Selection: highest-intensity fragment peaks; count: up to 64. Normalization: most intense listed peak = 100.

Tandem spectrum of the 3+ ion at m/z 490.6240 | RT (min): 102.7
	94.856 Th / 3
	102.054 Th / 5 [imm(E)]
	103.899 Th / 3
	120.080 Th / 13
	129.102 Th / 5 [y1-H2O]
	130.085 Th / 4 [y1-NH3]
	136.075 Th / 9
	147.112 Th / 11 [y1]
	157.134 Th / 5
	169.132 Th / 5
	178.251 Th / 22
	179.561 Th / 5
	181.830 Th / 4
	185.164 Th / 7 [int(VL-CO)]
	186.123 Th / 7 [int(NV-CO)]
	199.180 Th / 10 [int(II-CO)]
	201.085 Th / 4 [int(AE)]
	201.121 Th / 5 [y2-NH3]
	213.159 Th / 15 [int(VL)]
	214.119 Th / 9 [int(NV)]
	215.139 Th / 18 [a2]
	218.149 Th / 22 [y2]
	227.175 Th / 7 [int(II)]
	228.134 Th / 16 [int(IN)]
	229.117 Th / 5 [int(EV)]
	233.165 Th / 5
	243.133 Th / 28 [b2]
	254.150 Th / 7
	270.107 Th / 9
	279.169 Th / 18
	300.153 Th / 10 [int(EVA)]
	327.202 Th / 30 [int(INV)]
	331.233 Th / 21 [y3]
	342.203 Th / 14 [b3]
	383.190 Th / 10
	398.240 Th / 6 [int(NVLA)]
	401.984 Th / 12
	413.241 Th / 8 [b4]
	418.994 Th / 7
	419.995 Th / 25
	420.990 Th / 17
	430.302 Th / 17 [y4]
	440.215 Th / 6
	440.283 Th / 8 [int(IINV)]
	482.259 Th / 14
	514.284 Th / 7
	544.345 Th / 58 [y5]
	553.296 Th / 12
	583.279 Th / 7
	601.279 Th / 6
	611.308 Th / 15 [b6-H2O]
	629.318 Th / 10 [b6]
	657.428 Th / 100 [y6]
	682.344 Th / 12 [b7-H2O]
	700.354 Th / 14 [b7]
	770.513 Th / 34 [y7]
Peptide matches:
1) LEVAESAIINVLAK - almost certain
Chemical formula: C66H116N16O21
Calculated mass: 1468.8501 Da
Precursor error: +0.1 ppm
Explained intensity: 70%
Precursor neutral mass: 1468.850 Da

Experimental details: Sample conditions: organism: Saccharomyces cerevisiae. The protease used was trypsin. The peptide ions were fragmented by HCD.